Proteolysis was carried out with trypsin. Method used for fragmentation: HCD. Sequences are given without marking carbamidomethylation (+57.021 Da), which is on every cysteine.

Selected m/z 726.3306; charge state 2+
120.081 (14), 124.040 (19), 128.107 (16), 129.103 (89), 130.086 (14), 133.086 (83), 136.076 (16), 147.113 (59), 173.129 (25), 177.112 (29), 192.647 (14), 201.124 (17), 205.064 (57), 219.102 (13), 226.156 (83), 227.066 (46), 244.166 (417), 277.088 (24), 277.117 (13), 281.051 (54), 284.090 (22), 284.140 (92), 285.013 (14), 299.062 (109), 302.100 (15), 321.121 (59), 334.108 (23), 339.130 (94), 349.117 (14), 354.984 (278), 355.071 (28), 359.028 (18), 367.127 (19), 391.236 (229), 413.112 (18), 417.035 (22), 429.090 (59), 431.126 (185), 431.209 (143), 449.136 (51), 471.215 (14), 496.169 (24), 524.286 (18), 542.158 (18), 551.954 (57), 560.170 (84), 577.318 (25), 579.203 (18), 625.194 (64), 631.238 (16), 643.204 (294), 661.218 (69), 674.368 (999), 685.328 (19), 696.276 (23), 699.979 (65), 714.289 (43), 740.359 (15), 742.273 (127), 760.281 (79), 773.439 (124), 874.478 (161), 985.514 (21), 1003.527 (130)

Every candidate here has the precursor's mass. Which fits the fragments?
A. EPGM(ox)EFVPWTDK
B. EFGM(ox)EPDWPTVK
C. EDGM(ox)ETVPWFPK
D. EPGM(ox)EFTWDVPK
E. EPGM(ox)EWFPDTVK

Answer C: EDGM(ox)ETVPWFPK. Per candidate, the matched b and y ions number 1 for A, 2 for B, 10 for C, 2 for D and 1 for E.

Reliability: firm, 99%
Explained peaks: {"immonium F": 120.081, "y1-H2O": 129.103, "y1-NH3": 130.086, "y1": 147.113, "int TV-CO": 173.129, "int TV": 201.124, "int GM(ox)": 205.064, "y2-H2O": 226.156, "b2-H2O": 227.066, "y2": 244.166, "int M(ox)E": 277.088, "b3-H2O": 284.090, "int PW": 284.140, "b3": 302.100, "int GM(ox)E": 334.108, "y3": 391.236, "b4-H2O": 431.126, "int PWF": 431.209, "b4": 449.136, "b5-H2O": 560.170, "y4": 577.318, "b6-H2O": 661.218, "y5": 674.368, "b7-H2O": 760.281, "y6": 773.439, "y7": 874.478, "y8-H2O": 985.514, "y8": 1003.527}